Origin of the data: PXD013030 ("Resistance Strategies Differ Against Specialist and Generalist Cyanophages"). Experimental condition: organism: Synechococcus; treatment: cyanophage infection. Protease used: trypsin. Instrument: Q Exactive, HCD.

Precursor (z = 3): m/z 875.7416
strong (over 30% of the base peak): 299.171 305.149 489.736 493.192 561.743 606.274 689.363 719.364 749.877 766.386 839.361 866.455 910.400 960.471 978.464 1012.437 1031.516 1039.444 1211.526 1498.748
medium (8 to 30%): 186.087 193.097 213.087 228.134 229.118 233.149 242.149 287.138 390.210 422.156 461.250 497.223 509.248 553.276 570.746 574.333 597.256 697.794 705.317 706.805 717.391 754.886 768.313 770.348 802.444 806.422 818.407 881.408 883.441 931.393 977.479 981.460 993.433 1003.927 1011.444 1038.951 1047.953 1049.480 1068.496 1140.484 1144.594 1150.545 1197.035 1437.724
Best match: SNHGLSGDAATEANSYID[Carbamidomethyl]YAINALT [long shot]
Identified fragments:
233.15,y_2
299.17,int(AIN)
497.22,b_11-H2O 2+
509.25,b_5
561.74,b_12-H2O 2+
570.75,b_12 2+
597.26,b_13-H2O 2+
606.27,b_13 2+
697.79,b_15-H2O 2+
706.81,b_15 2+
768.31,b_8
839.36,b_9
910.40,b_10
993.43,b_11-H2O
1003.93,b_19-NH3 2+
1011.44,b_11
1012.44,b_19 2+
1038.95,b_20-H2O 2+
1039.44,b_20-NH3 2+
1047.95,b_20 2+
1140.48,b_12
1197.04,b_23 2+
1211.53,b_13